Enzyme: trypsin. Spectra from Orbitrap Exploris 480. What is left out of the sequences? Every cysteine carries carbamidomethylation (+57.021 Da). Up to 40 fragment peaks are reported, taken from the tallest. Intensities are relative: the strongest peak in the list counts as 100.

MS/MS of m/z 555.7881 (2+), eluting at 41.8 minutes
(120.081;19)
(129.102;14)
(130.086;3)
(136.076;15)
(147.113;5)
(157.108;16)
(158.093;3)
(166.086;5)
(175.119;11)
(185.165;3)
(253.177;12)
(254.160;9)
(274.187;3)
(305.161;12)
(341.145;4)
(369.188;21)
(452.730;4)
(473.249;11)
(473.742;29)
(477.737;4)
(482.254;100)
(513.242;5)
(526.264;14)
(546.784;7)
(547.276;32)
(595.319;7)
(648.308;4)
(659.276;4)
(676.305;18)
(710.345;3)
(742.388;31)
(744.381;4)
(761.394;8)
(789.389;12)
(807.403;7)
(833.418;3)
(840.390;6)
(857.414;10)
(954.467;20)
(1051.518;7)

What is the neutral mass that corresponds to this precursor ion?
With 1.00728 as the proton mass, (m/z − 1.00728) × 2 = 1109.562 Da.

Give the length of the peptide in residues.
Number of residues: 9.

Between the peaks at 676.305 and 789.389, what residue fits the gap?
It works out to 113.084, which fits leucine or isoleucine (L/I) (residue mass 113.084).

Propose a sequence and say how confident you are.
RPDGSYIRF (99%)

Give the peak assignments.
m/z 120.081: immonium F
m/z 136.076: immonium Y
m/z 166.086: y1
m/z 254.160: b2
m/z 305.161: y2-NH3
m/z 369.188: b3
m/z 473.249: b8²⁺
m/z 477.737: y8²⁺
m/z 513.242: b5
m/z 546.784: prec-H2O²⁺
m/z 547.276: prec-NH3²⁺
m/z 648.308: a6
m/z 659.276: b6-NH3
m/z 676.305: b6
m/z 742.388: y6
m/z 761.394: a7
m/z 789.389: b7
m/z 840.390: y7-NH3
m/z 857.414: y7
m/z 954.467: y8

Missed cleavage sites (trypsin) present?
n = 1; after R8.